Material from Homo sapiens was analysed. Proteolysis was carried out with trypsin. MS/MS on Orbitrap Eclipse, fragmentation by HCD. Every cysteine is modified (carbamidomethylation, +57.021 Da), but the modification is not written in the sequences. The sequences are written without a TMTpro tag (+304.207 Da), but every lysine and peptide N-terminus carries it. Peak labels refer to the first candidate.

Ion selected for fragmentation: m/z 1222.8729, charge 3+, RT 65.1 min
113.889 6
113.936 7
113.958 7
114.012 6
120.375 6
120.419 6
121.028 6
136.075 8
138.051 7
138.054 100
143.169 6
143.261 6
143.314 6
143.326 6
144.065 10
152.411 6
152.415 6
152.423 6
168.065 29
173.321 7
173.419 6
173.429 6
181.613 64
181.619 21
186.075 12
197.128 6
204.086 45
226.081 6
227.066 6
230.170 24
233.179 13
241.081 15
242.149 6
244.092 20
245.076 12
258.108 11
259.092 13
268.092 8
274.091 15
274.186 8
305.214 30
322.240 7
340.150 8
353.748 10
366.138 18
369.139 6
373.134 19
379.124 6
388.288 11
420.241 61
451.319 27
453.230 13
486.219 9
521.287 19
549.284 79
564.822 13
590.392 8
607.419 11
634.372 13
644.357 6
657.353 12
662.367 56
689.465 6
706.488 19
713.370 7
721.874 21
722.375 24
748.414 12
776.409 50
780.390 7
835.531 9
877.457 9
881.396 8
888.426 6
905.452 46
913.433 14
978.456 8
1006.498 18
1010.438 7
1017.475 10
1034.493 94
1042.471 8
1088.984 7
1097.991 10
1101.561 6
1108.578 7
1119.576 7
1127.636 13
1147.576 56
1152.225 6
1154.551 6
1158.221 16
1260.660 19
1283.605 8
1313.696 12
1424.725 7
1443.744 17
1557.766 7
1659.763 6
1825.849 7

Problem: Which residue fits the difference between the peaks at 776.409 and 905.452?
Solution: The gap equals 129.043 and corresponds to glutamate (E), which has a residue mass of 129.043.

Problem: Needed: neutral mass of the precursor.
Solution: Evaluating 3 × (m/z − 1.00728) gives 3665.597 Da.

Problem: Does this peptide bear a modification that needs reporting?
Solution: Yes. Modification entry: phosphorylation on S12 and phosphorylation on S13.

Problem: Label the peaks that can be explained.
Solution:
451.32,y1
607.42,y2
706.49,y3
353.75,y3^2
835.53,y4
1127.64,y6
1313.70,y8
657.35,y8^2
721.87,y9^2
1557.77,y10
420.24,b1
549.28,b2
662.37,b3
776.41,b4
905.45,b5
1034.49,b6
1147.58,b7
1260.66,b8
590.39,y2-NH3
689.47,y3-NH3
1424.73,y9-H2O
644.36,b3-H2O
888.43,b5-NH3
1017.48,b6-NH3
521.29,a2
634.37,a3
748.41,a4
877.46,a5
1006.50,a6
1119.58,a7
226.08,internal NE-H2O
227.07,internal ED-H2O
241.08,internal EE-H2O
242.15,internal IQ
244.09,internal NE
245.08,internal ED
258.11,internal QE
259.09,internal EE
373.13,internal NEE
486.22,internal ELNE
136.08,imm Y
305.21,cleaved tag
722.38,y9^2 M+1

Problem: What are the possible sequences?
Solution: {"DELNEELIQEES(ph)S(ph)EDEGEYEEVRK": "firm, 99%"}

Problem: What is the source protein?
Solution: Ribosome quality control complex subunit NEMF (NEMF, O60524), residues 736 to 759.

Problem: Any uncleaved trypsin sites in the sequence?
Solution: 1 (after R23).